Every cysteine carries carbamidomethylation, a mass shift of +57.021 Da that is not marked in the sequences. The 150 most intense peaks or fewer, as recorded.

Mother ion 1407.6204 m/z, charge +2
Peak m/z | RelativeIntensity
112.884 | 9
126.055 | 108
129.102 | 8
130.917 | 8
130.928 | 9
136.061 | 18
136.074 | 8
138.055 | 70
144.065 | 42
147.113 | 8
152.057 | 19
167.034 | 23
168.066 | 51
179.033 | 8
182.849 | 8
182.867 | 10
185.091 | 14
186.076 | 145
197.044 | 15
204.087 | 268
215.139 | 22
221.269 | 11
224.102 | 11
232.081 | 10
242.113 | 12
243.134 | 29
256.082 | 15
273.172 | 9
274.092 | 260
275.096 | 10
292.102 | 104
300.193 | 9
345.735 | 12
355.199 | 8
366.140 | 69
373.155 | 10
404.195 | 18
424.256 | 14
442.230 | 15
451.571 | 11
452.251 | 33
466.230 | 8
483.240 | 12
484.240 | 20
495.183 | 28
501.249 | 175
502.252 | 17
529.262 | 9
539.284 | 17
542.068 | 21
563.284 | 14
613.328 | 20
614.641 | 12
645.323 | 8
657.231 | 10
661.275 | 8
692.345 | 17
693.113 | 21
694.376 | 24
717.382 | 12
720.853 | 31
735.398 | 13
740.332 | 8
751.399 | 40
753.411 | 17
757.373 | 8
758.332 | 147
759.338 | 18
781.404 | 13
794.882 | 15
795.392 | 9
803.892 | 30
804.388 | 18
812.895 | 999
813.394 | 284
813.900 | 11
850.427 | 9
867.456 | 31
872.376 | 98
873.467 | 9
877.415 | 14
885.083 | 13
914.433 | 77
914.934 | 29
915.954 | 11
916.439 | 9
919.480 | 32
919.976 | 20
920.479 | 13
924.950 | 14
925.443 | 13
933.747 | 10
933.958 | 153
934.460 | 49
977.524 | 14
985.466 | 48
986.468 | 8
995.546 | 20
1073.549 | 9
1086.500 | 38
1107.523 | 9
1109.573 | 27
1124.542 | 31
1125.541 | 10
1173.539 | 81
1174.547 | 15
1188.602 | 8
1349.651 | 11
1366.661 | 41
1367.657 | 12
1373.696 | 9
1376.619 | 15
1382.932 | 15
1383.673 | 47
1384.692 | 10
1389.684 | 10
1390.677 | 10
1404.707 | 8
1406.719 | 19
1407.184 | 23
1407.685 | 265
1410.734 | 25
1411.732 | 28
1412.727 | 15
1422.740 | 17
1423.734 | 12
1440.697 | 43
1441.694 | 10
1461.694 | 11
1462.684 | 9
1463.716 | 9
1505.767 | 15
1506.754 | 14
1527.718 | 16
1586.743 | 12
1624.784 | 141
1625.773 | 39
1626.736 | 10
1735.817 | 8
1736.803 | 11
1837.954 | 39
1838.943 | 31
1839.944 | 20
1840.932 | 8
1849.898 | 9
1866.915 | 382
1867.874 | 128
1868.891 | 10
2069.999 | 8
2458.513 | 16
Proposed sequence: LEPSGPISTINPCPPCK, carrying O-linked sugar of composition HexNAc1Hex1NeuAc2 (+947.323 Da) at an undetermined site (probable)
Precursor neutral mass: 2813.226 Da
Matched peaks: y1-H2O+ at 129.102; HexNAc fragment oxonium at 138.055; HexNAc fragment oxonium at 144.065; HexNAc-2H2O oxonium at 168.066; int PS at 185.091; HexNAc-H2O oxonium at 186.076; HexNAc oxonium at 204.087; a2+ at 215.139; int PSG-H2O at 224.102; int PSG at 242.113; b2+ at 243.134; NeuAc-H2O oxonium at 274.092; NeuAc-H2O oxonium isotope at 275.096; NeuAc oxonium at 292.102; int SGPI at 355.199; HexHexNAc oxonium at 366.140; y3+ at 404.195; int PSGPI at 452.251; y4-H2O+ at 483.240; b5+ at 484.240; y4+ at 501.249; y4+ isotope at 502.252; int PSGPIS at 539.284; b6-H2O+ at 563.284; HexHexNAcNeuAc oxonium at 657.231; y12++ at 692.345; b7+ at 694.376; y13++ at 720.853; a8+ at 753.411; y6+ at 758.332; y6+ isotope at 759.338; b8+ at 781.404; y15-H2O++ at 803.892; y15-H2O++ isotope at 804.388; y15++ at 812.895; y15++ isotope at 813.394; y15++ 2nd isotope at 813.900; y7+ at 872.376; y16++ at 877.415; Y0++ at 933.958; Y0++ isotope at 934.460; b10-H2O+ at 977.524; y8+ at 985.466; y8+ isotope at 986.468; b10+ at 995.546; y9+ at 1086.500; b11+ at 1109.573; y10+ at 1173.539; y10+ isotope at 1174.547; b13-NH3+ at 1349.651; b13+ at 1366.661; b13+ isotope at 1367.657; y12+ at 1383.673; y13+ at 1440.697; y13+ isotope at 1441.694; y14+ at 1527.718; y15+ at 1624.784; y15+ isotope at 1625.773; y16-NH3+ at 1736.803; Y0+ at 1866.915

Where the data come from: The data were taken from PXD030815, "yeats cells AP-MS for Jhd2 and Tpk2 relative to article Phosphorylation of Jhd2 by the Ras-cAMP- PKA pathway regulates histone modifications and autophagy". In terms of species, the sample is from Saccharomyces cerevisiae. The sample: material: affinity-purified protein complexes from cell lysate; medium: YPD rich medium; time: grown to OD600 1.0; extract: anti-FLAG or IgG bead affinity purification, on-bead trypsin digest. Digestion was done with trypsin. Note that the data were acquired on Q Exactive HF with HCD fragmentation.